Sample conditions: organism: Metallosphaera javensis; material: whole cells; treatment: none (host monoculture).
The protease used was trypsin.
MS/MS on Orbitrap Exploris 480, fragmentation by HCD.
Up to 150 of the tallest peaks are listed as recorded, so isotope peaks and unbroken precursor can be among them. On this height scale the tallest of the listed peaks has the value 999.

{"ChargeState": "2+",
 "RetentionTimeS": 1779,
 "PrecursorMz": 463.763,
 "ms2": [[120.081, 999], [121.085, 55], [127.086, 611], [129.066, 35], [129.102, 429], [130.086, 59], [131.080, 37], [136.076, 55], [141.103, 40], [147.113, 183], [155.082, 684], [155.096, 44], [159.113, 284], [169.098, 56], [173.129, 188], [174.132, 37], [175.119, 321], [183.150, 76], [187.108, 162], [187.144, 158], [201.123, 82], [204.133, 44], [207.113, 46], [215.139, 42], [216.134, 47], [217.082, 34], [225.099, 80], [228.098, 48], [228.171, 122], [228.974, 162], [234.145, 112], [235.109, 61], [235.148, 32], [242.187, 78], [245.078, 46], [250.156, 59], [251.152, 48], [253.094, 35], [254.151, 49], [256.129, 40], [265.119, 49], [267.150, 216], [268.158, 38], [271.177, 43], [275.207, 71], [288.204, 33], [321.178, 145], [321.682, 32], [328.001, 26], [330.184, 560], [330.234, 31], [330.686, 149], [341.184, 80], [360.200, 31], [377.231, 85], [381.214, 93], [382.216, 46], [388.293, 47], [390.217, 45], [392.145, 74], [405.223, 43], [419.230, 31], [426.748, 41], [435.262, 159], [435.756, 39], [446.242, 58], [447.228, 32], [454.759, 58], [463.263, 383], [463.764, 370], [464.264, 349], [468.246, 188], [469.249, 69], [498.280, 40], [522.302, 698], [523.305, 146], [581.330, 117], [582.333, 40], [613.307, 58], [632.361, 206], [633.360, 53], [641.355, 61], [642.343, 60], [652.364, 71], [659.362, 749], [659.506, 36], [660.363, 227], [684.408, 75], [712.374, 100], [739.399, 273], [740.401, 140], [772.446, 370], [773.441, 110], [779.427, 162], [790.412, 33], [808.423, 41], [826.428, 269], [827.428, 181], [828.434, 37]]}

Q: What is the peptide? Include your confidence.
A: GPLHSFLR
Posterior probability: 0.99

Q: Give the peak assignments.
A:
* 120.08 = immonium F
* 659.36 = y5
* 522.30 = y4
* 155.08 = b2
* 127.09 = a2
* 330.18 = y5(2+)
* 463.76 = precursor(2+)
* 772.45 = y6
* 464.26 = precursor(2+) 13C
* 175.12 = y1
* 660.36 = y5 13C
* 330.69 = y5(2+) 13C
* 523.31 = y4 13C
* 321.18 = y5-18(2+)
* 377.23 = a4
* 225.10 = HS internal
* 641.36 = y5-18
* 235.11 = SF internal
* 642.34 = y5-17
* 250.16 = b3-18
* 454.76 = precursor-18(2+)
* 121.09 = immonium F 13C
* 251.15 = LH internal
* 207.11 = SF-28 internal
* 271.18 = y2-17
* 405.22 = b4
* 288.20 = y2
* 321.68 = y5-18(2+) 13C